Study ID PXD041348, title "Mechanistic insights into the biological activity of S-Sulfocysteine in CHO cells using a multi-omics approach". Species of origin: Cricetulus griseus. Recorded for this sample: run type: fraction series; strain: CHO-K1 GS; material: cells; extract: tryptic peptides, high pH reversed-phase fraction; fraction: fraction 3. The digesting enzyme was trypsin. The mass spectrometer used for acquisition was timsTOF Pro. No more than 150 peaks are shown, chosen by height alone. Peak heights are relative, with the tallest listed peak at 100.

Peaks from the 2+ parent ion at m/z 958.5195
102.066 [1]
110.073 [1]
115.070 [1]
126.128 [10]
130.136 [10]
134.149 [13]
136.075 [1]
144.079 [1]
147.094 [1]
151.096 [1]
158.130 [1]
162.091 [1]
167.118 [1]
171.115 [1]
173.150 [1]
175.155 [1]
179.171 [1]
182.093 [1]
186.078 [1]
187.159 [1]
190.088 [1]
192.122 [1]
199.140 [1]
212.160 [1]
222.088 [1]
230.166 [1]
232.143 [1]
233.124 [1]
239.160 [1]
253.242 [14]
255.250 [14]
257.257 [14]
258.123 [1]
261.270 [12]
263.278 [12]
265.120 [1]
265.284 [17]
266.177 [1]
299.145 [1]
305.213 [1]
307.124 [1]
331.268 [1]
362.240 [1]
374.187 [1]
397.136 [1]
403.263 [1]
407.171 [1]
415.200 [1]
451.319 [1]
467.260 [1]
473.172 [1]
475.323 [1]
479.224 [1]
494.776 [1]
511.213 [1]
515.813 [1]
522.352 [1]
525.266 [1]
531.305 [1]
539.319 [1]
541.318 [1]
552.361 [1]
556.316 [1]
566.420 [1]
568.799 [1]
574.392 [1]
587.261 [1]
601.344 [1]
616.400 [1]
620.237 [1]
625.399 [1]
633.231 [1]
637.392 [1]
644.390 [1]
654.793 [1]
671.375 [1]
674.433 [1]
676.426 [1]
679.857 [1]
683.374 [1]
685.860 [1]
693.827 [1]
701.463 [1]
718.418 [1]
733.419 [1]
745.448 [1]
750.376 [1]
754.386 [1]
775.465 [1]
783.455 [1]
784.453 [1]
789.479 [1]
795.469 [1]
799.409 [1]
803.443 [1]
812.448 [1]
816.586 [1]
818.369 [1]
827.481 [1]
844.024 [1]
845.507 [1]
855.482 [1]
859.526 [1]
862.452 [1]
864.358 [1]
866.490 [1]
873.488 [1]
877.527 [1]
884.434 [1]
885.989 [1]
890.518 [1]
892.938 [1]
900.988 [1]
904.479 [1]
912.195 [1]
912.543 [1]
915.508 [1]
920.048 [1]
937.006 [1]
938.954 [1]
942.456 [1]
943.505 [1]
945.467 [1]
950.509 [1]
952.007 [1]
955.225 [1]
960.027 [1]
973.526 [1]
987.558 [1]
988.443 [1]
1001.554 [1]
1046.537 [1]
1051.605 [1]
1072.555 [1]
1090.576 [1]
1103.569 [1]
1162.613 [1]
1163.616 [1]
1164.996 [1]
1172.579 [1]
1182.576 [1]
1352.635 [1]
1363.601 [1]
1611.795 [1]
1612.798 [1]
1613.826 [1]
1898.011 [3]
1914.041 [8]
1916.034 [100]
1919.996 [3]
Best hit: (+304.21)-PELTQQMFDAK(+304.21)
Confidence: 0.60
Neutral mass: 1915.024 Da
Peak labels:
126.128,reporter ion
130.136,reporter ion
134.149,reporter ion
305.213,whole tag
451.319,y1+
522.352,y2+
531.305,b2+
616.400,a3+
637.392,y3+
644.390,b3+
745.448,b4+
845.507,a5+
855.482,b5-H2O+
873.488,b5+
915.508,y5+
1001.554,b6+
1916.034,precursor+